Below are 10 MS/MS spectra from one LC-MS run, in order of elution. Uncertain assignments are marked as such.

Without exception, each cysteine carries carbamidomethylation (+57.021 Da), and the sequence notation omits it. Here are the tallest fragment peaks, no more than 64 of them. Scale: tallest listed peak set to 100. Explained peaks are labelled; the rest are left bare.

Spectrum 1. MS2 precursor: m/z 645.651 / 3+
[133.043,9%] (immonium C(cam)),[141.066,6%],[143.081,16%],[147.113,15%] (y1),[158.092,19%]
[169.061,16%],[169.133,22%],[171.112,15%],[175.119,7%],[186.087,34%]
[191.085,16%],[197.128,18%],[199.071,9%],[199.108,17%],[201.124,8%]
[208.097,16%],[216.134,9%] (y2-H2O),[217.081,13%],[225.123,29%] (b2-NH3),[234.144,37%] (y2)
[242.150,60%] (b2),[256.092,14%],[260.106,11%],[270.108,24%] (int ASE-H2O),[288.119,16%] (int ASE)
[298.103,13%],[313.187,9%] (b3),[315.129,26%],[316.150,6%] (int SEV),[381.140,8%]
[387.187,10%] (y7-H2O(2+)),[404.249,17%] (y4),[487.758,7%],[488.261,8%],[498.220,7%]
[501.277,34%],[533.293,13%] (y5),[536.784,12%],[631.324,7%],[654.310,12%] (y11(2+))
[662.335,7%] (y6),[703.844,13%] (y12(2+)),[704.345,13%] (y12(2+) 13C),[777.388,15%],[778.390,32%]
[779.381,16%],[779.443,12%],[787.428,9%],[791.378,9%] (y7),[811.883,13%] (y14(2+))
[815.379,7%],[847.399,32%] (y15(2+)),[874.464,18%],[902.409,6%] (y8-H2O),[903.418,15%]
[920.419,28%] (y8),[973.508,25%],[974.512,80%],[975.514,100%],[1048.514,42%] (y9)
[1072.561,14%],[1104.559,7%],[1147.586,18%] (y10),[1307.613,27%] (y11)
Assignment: LQASEVCVKEEEEGLSK - 0.99
Theoretical neutral mass: 1933.9303 Da
Species: Dicentrarchus labrax

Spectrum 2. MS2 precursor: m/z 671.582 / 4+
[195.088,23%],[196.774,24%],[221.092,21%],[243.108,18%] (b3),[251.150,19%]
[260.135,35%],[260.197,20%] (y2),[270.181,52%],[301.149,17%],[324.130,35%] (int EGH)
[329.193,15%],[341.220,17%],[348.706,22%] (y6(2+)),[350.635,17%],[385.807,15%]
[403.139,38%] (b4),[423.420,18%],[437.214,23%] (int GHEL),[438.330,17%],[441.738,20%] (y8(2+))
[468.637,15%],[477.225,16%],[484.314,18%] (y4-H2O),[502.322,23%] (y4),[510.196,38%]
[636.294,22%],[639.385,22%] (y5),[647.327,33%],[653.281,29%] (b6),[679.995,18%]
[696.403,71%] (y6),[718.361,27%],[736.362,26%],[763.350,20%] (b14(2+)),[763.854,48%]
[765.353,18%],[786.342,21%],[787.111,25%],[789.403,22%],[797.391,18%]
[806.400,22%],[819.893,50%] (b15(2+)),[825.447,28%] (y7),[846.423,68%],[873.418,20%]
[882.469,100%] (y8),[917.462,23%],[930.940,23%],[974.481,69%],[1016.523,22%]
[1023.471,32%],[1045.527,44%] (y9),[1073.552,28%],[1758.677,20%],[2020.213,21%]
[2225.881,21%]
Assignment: GGQCLHTCSLRPTGIYGEGHELIK - 0.90
Theoretical neutral mass: 2682.3006 Da

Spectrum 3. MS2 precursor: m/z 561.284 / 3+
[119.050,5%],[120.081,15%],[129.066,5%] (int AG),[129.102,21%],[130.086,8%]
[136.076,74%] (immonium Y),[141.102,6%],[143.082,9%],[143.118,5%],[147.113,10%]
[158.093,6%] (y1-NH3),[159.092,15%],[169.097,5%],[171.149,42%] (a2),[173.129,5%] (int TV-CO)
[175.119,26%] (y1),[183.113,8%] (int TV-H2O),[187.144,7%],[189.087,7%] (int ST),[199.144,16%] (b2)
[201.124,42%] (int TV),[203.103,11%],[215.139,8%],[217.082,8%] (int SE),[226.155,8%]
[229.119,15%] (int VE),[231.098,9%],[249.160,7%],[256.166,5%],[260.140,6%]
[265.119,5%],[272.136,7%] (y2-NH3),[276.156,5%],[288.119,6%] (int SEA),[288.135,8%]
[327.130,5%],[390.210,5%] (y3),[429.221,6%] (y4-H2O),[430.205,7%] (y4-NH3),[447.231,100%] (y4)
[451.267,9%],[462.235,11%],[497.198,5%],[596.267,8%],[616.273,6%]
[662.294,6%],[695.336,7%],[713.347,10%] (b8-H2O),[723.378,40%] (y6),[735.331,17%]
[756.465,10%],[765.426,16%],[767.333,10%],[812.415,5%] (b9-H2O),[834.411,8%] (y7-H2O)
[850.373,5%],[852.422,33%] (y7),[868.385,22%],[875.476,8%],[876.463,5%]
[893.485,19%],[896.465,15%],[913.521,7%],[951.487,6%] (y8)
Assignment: VVSEAGSTVEYLGTNR - 0.90
Theoretical neutral mass: 1680.8319 Da

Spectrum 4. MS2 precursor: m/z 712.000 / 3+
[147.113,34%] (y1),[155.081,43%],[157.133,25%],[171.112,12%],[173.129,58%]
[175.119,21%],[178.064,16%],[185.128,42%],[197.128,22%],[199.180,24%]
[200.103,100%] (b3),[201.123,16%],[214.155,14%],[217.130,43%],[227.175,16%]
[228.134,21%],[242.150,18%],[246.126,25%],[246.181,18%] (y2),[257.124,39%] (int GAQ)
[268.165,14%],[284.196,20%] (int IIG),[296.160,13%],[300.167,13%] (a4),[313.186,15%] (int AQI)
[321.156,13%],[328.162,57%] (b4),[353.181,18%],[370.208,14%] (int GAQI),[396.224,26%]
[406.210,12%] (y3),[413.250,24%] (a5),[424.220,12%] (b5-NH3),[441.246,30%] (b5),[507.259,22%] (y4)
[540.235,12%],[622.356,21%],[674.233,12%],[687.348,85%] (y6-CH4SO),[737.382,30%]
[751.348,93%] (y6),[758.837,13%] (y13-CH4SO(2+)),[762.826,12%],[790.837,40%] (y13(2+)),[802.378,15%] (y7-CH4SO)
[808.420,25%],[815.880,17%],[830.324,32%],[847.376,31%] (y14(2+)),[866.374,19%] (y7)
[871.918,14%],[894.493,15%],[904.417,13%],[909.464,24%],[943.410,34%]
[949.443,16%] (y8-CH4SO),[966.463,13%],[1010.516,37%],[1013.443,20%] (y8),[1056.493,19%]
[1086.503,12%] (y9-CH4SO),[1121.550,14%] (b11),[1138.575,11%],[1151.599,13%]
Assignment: AGAQIIGVNCHFDPM(+15.99)TCVK - 0.99
Theoretical neutral mass: 2132.9806 Da

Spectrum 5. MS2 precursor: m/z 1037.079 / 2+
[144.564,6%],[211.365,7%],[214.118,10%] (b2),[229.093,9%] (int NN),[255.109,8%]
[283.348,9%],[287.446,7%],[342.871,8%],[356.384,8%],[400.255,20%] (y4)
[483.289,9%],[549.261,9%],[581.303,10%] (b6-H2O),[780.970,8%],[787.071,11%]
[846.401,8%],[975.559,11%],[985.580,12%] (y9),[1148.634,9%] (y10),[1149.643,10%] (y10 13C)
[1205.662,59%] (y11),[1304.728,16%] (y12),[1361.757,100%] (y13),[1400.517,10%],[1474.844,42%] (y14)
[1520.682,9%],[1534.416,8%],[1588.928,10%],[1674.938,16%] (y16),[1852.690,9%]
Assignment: VNNASLIGVGYTQSLRPGVK - 0.90
Theoretical neutral mass: 2072.1378 Da

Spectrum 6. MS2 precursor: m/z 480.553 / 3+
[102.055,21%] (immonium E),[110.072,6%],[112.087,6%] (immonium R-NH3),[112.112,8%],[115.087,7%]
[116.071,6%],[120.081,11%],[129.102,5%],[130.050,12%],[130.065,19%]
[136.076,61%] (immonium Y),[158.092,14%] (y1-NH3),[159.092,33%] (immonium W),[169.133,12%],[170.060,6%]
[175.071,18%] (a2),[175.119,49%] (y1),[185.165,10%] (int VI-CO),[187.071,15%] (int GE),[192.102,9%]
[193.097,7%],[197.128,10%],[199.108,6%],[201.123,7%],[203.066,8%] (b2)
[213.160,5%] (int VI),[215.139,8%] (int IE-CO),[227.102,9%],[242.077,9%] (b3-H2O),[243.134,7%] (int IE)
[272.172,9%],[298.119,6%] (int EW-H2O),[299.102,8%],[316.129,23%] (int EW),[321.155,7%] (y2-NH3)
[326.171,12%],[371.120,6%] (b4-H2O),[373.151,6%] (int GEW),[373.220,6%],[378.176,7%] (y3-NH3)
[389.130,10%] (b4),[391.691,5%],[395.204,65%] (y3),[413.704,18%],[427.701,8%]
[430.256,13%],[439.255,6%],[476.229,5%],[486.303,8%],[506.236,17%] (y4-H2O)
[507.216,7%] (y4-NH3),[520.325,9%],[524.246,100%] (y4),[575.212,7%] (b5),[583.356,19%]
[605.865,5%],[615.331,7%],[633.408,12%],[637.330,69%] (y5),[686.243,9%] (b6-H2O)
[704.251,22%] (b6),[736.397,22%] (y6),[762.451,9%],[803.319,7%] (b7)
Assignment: DSGEWEVIEGYR - 0.99
Theoretical neutral mass: 1438.6365 Da
Species: Dicentrarchus labrax

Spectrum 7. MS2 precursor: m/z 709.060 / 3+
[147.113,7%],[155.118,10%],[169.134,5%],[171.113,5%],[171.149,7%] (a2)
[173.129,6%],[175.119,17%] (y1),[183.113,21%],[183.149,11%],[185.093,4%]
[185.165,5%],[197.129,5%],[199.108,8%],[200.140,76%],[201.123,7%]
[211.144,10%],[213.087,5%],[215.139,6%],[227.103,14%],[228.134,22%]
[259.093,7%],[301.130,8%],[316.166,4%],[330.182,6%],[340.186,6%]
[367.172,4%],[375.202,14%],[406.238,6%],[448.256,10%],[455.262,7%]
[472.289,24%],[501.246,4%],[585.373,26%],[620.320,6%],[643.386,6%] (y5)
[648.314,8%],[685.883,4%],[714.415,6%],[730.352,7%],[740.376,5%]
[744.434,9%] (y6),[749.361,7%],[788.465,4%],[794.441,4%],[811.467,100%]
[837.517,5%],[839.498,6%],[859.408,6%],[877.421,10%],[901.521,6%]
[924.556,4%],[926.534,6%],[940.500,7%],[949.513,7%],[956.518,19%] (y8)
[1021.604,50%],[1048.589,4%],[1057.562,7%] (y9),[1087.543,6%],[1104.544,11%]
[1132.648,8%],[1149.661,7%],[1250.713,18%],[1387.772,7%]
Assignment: VVPTPVNFTITPDTLQNIR - 0.90
Theoretical neutral mass: 2124.1579 Da
Species: Dicentrarchus labrax
Probable co-eluting peptide: NLFSLYHTQPLPELPSLR [z=3] - b2 228.134, b3 375.202, y4 472.289, y5 585.373, y6 714.415, y7 811.467, y8 924.556, y9 1021.604, b9 1104.544, y10 1149.661, y11 1250.713, y12 1387.772

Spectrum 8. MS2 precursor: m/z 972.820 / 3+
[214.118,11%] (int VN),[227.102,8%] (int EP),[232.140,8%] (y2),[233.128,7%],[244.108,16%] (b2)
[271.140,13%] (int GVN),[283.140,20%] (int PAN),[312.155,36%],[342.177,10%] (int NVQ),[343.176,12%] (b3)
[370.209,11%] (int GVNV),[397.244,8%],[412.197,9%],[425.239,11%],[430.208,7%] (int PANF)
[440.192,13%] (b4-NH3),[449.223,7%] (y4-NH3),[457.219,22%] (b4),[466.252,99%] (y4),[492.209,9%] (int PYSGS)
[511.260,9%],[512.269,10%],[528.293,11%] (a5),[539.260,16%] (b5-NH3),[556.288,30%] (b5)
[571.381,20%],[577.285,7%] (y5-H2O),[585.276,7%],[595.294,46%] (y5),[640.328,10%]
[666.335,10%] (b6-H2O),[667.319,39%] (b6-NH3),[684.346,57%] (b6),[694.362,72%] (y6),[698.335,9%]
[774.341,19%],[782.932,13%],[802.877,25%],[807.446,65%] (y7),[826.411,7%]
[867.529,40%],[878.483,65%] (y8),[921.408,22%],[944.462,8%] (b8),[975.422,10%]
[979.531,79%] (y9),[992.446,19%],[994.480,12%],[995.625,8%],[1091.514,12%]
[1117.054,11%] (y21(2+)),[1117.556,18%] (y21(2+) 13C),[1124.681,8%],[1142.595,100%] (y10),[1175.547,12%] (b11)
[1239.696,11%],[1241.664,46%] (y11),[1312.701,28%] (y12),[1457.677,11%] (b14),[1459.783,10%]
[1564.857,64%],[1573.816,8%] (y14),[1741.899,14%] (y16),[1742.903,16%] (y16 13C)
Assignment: WGVNVQPYSGSPANFAVYTAIVEPHGR - 0.99
Theoretical neutral mass: 2915.4355 Da

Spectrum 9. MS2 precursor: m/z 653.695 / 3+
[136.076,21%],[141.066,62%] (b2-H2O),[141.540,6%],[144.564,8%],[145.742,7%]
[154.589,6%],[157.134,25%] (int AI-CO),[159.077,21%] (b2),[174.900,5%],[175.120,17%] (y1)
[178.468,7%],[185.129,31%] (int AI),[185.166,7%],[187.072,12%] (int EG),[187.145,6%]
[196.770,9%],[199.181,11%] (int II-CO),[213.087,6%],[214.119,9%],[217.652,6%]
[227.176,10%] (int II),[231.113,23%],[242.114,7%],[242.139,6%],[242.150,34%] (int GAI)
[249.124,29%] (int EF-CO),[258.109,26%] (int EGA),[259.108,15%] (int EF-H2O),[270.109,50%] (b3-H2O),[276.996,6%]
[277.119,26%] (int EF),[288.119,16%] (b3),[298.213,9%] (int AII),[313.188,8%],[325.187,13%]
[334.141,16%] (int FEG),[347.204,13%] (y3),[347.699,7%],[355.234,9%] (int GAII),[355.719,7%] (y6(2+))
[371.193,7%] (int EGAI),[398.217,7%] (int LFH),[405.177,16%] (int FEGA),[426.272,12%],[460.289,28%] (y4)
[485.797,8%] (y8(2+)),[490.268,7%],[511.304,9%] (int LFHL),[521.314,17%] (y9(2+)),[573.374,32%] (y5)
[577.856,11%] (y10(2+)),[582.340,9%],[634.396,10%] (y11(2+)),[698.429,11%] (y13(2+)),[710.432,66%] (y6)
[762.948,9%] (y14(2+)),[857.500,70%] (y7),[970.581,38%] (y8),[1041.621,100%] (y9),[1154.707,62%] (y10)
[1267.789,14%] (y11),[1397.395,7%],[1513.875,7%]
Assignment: GTEFEGAIIALFHLIATR - 0.50; alternatively GTEFEGAIIALFHLLATR - 0.50
These differ only by I and L, which have the same mass.

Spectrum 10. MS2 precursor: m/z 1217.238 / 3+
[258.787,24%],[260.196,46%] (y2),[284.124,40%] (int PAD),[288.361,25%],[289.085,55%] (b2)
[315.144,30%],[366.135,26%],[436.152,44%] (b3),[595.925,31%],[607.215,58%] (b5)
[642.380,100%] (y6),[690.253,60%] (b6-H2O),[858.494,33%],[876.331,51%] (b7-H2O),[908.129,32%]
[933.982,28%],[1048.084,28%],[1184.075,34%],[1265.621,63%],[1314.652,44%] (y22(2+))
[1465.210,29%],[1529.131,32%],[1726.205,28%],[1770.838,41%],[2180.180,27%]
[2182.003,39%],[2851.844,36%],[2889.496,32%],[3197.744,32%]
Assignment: (+42.01)-MDFNGTWQVYAQENYEEFLRAMELPADVIK - 0.60

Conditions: The sample was taken from Dicentrarchus labrax. The digesting enzyme was trypsin. Instrument: Q Exactive.